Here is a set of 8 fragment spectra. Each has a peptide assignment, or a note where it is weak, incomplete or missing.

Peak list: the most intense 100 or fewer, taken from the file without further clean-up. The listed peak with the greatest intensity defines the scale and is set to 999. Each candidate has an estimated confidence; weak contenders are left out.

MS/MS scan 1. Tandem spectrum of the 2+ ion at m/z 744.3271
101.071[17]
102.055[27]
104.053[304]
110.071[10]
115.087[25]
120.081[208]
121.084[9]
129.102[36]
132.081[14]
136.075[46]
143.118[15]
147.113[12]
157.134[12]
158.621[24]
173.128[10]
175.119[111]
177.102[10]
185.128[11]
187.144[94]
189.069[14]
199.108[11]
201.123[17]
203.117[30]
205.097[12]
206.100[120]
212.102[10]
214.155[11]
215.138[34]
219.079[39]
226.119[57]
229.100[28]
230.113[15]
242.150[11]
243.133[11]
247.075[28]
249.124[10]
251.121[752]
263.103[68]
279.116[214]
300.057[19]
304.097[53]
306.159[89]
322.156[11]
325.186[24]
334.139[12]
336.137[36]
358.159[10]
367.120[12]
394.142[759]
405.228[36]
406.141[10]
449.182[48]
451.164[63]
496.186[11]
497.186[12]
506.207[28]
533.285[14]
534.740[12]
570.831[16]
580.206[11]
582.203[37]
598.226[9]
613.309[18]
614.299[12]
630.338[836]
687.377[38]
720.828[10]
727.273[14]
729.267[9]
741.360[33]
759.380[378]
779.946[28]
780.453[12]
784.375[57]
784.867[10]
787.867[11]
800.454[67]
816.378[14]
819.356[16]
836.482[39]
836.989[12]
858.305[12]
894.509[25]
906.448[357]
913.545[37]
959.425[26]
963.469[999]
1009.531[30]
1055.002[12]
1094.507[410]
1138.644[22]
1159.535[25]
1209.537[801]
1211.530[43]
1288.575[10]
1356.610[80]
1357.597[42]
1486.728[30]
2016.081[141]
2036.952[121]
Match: MFDMGFEPQVMR
How sure: very strong
Modifications: none | Matched intensity: 79% | Organism: Homo sapiens
Ions assigned: 963.469 y(8), 630.338 y(5), 1209.537 y(10), 394.142 b(3), 251.121 a(2), 1094.507 y(9), 759.380 y(6), 906.448 y(7), 104.053 imm(M), 279.116 b(2), 120.081 imm(F), 175.119 y(1), 306.159 y(2), 1356.610 y(11), 263.103 FD internal, 451.164 FDMG internal, 226.119 PQ internal, 304.097 DMG internal, 219.079 DM-CO internal, 582.203 b(5), 336.137 MGF internal, 405.228 y(3), 247.075 DM internal, 102.055 imm(E), 325.186 PQV internal, 613.309 y(5)-NH3, 101.071 imm(Q), 533.285 y(4), 189.069 MG internal, 205.097 GF internal, 334.139 GFE internal, 177.102 GF-CO internal, 729.267 b(6), 121.084 imm(F) 13C

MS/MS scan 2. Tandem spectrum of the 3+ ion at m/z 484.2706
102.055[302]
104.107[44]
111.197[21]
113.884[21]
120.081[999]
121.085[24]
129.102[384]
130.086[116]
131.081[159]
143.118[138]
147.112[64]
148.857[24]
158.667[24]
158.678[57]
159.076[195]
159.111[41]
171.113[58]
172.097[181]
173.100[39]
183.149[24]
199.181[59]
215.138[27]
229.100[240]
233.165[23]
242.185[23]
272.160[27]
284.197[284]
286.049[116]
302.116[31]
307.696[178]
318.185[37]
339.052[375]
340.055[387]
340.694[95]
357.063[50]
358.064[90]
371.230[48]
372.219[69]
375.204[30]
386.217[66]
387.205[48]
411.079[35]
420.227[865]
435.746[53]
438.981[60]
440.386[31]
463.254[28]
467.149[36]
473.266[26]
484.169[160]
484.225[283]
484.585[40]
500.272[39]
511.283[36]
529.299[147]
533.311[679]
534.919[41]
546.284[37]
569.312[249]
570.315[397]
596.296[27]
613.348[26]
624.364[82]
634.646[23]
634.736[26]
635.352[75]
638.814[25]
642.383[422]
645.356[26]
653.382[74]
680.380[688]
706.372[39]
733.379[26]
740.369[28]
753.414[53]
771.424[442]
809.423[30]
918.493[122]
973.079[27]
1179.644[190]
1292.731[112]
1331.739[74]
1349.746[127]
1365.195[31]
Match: TNTILHHLRMSK
How sure: moderate
Ions assigned: 680.380 b(6), 771.424 y(6), 129.102 y(1)-H2O, 1349.746 y(11), 130.086 y(1)-NH3, 340.694 b(6)++, 1331.739 y(11)-H2O, 386.217 y(6)++, 147.112 y(1), 753.414 y(6)-H2O, 511.283 y(8)++

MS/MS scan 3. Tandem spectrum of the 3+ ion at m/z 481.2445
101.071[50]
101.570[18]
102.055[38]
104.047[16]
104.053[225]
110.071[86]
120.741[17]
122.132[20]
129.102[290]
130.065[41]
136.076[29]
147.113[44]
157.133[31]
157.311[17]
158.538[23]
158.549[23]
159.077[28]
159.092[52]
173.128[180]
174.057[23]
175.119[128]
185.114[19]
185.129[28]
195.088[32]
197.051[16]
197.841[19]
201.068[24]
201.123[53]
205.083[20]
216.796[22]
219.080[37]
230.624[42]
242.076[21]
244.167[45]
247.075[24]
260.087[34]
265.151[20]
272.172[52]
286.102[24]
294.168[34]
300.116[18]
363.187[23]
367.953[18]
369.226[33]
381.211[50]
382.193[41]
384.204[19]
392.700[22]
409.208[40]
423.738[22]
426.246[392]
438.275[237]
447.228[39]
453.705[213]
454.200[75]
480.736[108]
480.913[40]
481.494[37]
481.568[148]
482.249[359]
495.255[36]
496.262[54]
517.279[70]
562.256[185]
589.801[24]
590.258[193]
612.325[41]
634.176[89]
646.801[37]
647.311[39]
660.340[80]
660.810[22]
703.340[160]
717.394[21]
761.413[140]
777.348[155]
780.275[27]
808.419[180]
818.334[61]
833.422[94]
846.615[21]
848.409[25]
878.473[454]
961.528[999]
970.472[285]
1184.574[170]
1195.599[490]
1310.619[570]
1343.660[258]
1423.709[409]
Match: EKAREESWGPPR
How sure: strong
Modifications: none | Matched intensity: 10% | Organism: Homo sapiens
Ions assigned: 426.246 y(4), 1184.574 y(10), 175.119 y(1), 159.092 imm(W), 272.172 y(2), 612.325 y(5), 102.055 a(1), 369.226 y(3), 363.187 b(6)-H2O++, 185.114 y(3)++

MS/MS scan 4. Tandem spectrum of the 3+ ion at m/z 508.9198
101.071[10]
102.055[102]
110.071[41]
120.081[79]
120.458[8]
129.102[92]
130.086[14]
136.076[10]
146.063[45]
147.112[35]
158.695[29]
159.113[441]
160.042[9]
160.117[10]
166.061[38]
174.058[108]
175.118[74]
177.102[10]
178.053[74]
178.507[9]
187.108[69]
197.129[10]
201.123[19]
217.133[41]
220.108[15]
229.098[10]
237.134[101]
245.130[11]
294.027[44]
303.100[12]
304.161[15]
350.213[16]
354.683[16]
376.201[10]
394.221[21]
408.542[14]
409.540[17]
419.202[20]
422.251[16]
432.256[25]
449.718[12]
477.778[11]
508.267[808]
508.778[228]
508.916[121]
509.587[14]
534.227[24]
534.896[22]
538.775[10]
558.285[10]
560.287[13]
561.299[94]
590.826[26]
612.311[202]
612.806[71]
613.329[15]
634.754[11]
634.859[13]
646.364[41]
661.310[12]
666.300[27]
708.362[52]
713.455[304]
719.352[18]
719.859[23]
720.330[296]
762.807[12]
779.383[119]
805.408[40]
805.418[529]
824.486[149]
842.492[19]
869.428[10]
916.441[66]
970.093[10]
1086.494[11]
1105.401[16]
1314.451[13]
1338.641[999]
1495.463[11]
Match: SVDFRDPFEKER
How sure: very strong
Modifications: none | Matched intensity: 53% | Organism: Homo sapiens
Ions assigned: 1338.641 y(10), 805.418 y(6), 159.113 a(2), 720.330 b(6), 612.311 y(9)++, 508.916 p+++, 102.055 imm(E), 561.299 y(4), 120.081 imm(F), 175.118 y(1), 187.108 b(2), 708.362 y(5), 217.133 PF-CO internal, 432.256 y(3), 534.227 DFRD internal, 719.859 y(11)++ 13C, 419.202 DFR internal, 719.352 y(11)++, 354.683 y(5)++, 304.161 y(2), 408.542 y(9)+++, 661.310 y(10)-NH3++, 245.130 PF internal, 538.775 y(8)++, 160.117 a(2) 13C

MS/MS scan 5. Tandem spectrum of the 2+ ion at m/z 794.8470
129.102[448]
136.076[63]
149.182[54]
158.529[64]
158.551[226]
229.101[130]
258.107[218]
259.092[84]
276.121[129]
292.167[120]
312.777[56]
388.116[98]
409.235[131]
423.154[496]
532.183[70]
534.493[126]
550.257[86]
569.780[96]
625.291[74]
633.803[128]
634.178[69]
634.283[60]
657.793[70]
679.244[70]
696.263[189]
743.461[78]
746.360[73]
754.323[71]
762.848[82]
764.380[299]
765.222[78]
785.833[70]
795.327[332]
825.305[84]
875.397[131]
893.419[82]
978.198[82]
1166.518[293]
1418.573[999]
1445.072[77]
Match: EHADDQEGGQFEVK
How sure: weak
Ions assigned: 129.102 y(1)-H2O, 764.380 y(7), 696.263 b(6), 825.305 b(7), 893.419 y(8), 679.244 b(6)-NH3, 785.833 p-H2O++

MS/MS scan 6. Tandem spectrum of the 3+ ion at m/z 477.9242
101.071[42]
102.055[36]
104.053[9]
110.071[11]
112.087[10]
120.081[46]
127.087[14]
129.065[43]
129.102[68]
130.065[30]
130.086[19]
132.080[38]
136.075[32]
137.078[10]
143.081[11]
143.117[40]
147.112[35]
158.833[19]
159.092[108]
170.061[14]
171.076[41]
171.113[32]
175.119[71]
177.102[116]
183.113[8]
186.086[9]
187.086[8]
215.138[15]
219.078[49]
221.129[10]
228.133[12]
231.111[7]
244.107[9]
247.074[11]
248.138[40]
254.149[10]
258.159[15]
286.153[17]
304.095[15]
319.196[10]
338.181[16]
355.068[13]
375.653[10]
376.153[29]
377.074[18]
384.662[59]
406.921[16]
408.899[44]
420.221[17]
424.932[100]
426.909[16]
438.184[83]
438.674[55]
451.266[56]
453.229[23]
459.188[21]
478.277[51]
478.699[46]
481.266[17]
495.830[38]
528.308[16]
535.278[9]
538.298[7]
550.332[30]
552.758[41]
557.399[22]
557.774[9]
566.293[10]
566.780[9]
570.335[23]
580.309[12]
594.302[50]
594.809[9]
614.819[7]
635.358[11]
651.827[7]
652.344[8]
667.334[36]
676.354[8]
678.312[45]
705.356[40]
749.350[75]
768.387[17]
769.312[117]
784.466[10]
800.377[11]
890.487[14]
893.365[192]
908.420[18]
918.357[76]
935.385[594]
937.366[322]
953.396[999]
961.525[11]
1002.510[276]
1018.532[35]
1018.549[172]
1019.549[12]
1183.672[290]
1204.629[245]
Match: GAVWGATLNKDATK
How sure: strong
Modifications: none | Matched intensity: 15% | Organism: Homo sapiens
Ions assigned: 1204.629 y(11), 1018.549 y(10), 159.092 imm(W), 129.102 y(1)-H2O, 594.302 y(11)-NH3++, 129.065 b(2), 101.071 a(2), 147.112 y(1), 130.086 y(1)-NH3, 481.266 y(9)++, 890.487 y(8), 228.133 b(3), 1019.549 y(10) 13C, 961.525 y(9), 319.196 y(3), 594.809 y(11)-NH3++ 13C, 676.354 y(6), 652.344 y(12)++

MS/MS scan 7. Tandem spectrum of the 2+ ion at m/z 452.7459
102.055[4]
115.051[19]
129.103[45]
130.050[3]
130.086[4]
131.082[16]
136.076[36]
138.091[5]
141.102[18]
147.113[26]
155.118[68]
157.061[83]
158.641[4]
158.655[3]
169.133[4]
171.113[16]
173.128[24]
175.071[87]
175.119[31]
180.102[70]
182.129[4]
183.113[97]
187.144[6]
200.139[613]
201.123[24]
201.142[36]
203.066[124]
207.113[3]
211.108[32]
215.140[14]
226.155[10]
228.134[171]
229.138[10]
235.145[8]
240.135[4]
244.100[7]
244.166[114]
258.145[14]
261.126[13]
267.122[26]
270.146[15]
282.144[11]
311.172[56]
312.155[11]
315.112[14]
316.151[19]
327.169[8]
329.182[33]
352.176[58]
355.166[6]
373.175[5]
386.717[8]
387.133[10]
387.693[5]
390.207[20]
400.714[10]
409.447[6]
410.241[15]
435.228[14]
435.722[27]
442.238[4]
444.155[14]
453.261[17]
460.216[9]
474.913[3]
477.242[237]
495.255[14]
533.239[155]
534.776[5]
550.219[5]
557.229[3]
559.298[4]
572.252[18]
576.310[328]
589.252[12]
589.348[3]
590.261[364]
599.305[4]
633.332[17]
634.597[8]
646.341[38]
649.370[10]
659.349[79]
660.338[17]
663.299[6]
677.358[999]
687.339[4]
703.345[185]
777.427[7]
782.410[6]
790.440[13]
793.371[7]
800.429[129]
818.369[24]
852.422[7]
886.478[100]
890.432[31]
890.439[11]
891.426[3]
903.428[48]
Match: NLTVSNTR
How sure: very strong
Modifications: none | Matched intensity: 55% | Organism: Homo sapiens
Ions assigned: 677.358 y(6), 200.139 a(2), 576.310 y(5), 477.242 y(4), 228.134 b(2), 183.113 TV-H2O internal, 659.349 y(6)-H2O, 311.172 b(3)-H2O, 201.142 a(2) 13C, 329.182 b(3), 211.108 b(2)-NH3, 175.119 y(1), 201.123 TV internal, 173.128 TV-CO internal, 390.207 y(3), 410.241 b(4)-H2O, 215.140 LT internal, 790.440 y(7), 312.155 b(3)-NH3, 229.138 b(2) 13C, 460.216 y(4)-NH3, 386.717 y(7)-H2O++, 187.144 LT-CO internal

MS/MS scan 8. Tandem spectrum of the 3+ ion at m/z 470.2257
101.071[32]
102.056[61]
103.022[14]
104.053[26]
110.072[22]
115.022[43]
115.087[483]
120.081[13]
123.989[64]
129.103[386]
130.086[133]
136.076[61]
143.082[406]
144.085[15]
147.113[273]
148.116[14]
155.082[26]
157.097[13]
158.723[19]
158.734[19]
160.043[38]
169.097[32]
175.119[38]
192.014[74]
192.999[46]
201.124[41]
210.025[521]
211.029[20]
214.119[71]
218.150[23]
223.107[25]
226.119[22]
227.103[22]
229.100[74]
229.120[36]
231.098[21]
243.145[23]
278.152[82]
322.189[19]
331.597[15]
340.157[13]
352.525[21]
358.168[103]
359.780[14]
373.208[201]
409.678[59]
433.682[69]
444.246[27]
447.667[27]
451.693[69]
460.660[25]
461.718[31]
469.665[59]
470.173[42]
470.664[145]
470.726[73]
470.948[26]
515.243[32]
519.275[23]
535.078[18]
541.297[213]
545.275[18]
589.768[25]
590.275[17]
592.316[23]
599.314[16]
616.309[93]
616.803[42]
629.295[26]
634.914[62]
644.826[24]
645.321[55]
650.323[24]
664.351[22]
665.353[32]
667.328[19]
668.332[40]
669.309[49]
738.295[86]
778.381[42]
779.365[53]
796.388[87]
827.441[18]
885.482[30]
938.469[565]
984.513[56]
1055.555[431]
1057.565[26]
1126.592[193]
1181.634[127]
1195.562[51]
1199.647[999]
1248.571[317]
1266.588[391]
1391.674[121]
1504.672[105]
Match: AAAQMEKQGDGFR
How sure: strong
Modifications: none | Matched intensity: 22% | Organism: Homo sapiens
Ions assigned: 115.087 a(2), 143.082 b(2), 1266.588 y(11), 1248.571 y(11)-H2O, 214.119 b(3), 102.056 imm(E), 1195.562 y(10), 669.309 y(12)++, 175.119 y(1), 101.071 imm(Q), 104.053 imm(M), 589.768 y(10)-NH3++, 322.189 y(2), 144.085 b(2) 13C, 340.157 y(6)++, 120.081 imm(F)

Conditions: Organism: Homo sapiens. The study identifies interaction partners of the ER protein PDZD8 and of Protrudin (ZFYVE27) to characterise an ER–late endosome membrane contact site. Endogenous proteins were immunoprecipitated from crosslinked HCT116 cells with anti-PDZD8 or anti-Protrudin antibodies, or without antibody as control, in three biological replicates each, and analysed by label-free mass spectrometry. Protein digestion was performed with trypsin. Spectrometer: Q Exactive Plus. Peaks come from MaxQuant's processed lists, in which most multiply charged fragments are given as 1+.